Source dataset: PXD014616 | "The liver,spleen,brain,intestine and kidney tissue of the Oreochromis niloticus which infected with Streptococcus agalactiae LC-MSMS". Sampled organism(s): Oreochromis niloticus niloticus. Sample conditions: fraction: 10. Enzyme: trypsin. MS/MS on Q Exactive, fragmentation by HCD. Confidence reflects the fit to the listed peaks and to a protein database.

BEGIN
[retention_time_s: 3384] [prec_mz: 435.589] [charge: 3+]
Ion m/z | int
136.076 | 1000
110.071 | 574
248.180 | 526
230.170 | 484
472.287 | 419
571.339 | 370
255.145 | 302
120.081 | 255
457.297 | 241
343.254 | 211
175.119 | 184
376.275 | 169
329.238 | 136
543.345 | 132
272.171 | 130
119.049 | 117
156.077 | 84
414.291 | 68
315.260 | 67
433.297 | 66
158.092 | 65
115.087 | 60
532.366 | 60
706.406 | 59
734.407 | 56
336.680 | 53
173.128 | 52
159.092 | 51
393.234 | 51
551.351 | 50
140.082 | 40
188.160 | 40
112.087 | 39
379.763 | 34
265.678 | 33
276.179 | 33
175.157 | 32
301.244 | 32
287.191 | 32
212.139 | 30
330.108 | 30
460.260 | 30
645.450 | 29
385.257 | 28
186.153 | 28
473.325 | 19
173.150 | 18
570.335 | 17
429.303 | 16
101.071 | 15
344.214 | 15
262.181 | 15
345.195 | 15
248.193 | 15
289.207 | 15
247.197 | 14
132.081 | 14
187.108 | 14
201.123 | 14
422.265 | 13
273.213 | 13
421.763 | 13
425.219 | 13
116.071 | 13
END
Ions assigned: 175.119 y1+, 272.171 y2+, 385.257 y3+, 472.287 y4+, 343.254 b1+, 457.297 b2+, 571.339 b3+, 734.407 b4+, 158.092 y1-NH3+, 255.145 y2-NH3+, 315.260 a1+, 429.303 a2+, 543.345 a3+, 706.406 a4+, 173.128 int SL-CO, 187.108 int VS, 201.123 int SL, 112.087 Imm-R-NH3, 136.076 Imm-Y, 230.170 whole tag
Possible sequences:
1) (+229.16)-LNNYVSLPR, 99%
Calculated mass: 1303.7451 Da
Bonds covered: 8 of 8
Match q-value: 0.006
Protein's organism: Oreochromis niloticus
Order not fixed by the main ion series: none